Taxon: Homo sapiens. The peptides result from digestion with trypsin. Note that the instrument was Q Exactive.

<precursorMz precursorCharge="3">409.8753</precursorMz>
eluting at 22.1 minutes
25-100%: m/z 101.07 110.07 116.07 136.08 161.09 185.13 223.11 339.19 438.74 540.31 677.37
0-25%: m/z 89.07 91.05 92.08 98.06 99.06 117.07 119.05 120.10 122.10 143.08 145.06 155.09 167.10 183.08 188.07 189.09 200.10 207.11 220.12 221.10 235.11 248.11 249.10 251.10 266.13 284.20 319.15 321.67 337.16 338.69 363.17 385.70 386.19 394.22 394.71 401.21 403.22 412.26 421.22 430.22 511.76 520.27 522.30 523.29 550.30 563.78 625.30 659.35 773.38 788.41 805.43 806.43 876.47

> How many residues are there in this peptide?
Number of residues: 10.

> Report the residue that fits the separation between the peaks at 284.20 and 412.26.
Here the gap is 128.06, a match for glutamine (Q) with its residue mass of 128.06.

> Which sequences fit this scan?
TSYAQHQQVR(+10.01), confident

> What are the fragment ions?
101.07 immonium Q, 110.07 immonium H, 136.08 immonium Y, 161.09 a2, 185.13 y1, 189.09 b2, 200.10 int. AQ, 207.11 int. YA-CO, 223.11 int. SY-CO, 235.11 int. YA, 251.10 int. SY, 266.13 int. QH, 284.20 y2, 337.16 int. AQH, 339.19 y5^2+, 363.17 int. YAQ, 394.71 y6-NH3^2+, 403.22 y6^2+, 412.26 y3, 430.22 y7-NH3^2+, 438.74 y7^2+, 511.76 y8-NH3^2+, 520.27 y8^2+, 522.30 y4-H2O, 523.29 y4-NH3, 540.31 y4, 563.78 y9^2+, 677.37 y5, 788.41 y6-NH3, 805.43 y6, 876.47 y7

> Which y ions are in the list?
y1, y2, y3, y4, y5, y6, y7, y8 and y9.

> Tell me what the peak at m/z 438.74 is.
The ion y7^2+ gives the peak at m/z 438.74; it corresponds to the last 7 residues (AQHQQVR), charge 2+.

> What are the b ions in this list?
b2.